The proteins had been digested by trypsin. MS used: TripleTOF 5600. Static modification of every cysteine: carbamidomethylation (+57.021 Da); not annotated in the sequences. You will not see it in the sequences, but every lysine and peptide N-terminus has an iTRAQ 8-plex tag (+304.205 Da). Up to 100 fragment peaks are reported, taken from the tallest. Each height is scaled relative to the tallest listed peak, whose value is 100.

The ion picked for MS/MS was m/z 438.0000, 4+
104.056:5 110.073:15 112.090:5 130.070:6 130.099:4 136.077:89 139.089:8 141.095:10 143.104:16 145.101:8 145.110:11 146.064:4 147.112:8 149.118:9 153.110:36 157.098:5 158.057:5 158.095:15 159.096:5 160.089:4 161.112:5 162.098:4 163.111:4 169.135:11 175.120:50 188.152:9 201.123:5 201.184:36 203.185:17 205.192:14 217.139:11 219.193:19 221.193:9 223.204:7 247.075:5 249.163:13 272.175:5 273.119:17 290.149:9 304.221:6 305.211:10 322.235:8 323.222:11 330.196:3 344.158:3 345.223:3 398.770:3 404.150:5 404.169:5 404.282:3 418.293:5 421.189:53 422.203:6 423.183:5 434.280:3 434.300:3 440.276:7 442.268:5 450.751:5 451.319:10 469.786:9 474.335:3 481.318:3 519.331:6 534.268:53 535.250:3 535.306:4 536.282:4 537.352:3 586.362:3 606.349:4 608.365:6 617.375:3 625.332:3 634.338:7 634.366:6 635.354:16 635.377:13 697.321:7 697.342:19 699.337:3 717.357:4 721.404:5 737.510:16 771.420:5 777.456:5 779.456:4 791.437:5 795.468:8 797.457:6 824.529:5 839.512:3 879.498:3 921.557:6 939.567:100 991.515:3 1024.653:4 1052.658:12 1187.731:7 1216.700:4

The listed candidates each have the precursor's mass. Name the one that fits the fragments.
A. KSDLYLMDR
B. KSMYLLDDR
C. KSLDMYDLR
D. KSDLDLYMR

A.

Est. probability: 0.99
Fragment assignments: immonium M 104.056, immonium Y 136.077, y1-NH3 158.095, y1 175.120, internal MD 247.075, y2-NH3 273.119, y2 290.149, y3 421.189, y4 534.268, b5²⁺ 608.365, y5 697.342, b1 737.510, b2 824.529, b3-H2O 921.557, b3 939.567, b4 1052.658